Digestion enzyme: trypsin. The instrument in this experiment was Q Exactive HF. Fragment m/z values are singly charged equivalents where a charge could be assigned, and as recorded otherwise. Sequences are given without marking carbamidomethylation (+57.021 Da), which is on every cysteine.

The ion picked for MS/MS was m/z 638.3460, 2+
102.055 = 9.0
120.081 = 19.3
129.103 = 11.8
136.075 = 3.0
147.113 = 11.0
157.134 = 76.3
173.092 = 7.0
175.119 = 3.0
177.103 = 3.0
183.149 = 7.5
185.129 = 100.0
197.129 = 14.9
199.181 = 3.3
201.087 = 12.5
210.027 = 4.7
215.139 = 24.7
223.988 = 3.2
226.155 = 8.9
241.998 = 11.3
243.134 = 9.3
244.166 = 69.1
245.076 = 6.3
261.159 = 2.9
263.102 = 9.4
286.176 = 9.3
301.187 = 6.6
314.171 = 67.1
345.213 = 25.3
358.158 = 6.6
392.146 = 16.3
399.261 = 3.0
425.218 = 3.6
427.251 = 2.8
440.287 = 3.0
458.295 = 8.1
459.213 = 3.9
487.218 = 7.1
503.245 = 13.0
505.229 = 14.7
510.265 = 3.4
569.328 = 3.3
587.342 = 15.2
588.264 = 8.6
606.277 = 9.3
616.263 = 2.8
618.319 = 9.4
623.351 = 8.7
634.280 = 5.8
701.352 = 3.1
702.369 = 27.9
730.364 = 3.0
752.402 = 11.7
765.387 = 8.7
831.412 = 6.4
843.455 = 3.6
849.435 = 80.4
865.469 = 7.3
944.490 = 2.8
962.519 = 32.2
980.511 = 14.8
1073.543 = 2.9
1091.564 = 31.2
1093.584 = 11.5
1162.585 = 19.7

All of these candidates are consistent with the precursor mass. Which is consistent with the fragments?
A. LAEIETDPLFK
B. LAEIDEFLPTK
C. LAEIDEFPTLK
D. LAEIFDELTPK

The answer is D. The number of matched b and y ions is 9 for A, 11 for B, 10 for C and 14 for D.

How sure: 99%
Labelled peaks: [(185.129, "b2"), (849.435, "y7"), (157.134, "a2"), (244.166, "y2"), (314.171, "b3"), (962.519, "y8"), (1091.564, "y9"), (702.369, "y6"), (345.213, "y3"), (215.139, "int(LT)"), (1162.585, "y10"), (120.081, "F immonium"), (392.146, "int(FDE)"), (587.342, "y5"), (197.129, "int(LT-H2O)"), (505.229, "int(EIFD)"), (201.087, "int(AE)"), (129.103, "y1-H2O"), (147.113, "y1"), (263.102, "int(FD)"), (243.134, "int(EI)"), (286.176, "a3"), (102.055, "E immonium"), (226.155, "y2-H2O"), (458.295, "y4"), (173.092, "int(AE-CO)"), (358.158, "int(DEL)"), (245.076, "int(DE)"), (425.218, "y7++"), (569.328, "y5-H2O"), (399.261, "a4"), (440.287, "y4-H2O"), (261.159, "int(IF)"), (1073.543, "y9-H2O"), (427.251, "b4")]